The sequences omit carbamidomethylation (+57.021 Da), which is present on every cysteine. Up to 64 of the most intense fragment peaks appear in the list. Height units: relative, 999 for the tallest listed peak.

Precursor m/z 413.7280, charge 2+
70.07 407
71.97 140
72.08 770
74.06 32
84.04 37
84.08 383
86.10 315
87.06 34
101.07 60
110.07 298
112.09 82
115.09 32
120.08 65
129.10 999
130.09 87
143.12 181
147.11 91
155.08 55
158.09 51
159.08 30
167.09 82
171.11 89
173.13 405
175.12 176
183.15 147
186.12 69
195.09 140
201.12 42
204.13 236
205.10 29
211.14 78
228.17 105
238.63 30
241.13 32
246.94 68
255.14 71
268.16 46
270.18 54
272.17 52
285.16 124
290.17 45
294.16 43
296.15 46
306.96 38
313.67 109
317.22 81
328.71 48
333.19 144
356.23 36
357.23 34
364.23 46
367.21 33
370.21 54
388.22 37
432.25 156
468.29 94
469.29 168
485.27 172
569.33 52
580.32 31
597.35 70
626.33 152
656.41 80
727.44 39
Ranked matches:
1. SLGHVGTR (confident)
Elemental formula: C34H59N13O11 | Theoretical neutral mass: 825.4457 Da | Share of listed intensity explained: 37% | Bond coverage: 6 of 7 | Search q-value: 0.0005 | Protein match: HEAT repeat domain-containing protein (NITMOv2_3656, A0A0K2GGG0) | Residues: 415-422 | Precursor neutral mass: 825.441 Da
Peak labels: immonium V at 72.08, a2 at 173.13, immonium L/I at 86.10, immonium H at 110.07, y1 at 175.12, y4 at 432.25, y6 at 626.33, y3 at 333.19, y5++ at 285.16, y6++ at 313.67, immonium R-NH3 at 112.09, y7++ at 370.21, y1-NH3 at 158.09, int. GHV at 294.16, b2 at 201.12, immonium T at 74.06, b5-H2O++ at 238.63

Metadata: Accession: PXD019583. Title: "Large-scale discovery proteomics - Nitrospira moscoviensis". Sample species: Nitrospira moscoviensis. The sample: run type: fraction series; strain: M-1; genome: NZ_CP011801.1; material: cells; medium: NOB mineral salts medium with nitrite; setting: membrane bioreactor, steady state; extract: soluble protein fraction, high pH reversed-phase fractionated; fraction: high pH fraction 3. Proteolytic enzyme: trypsin. Note that the instrument was Q Exactive.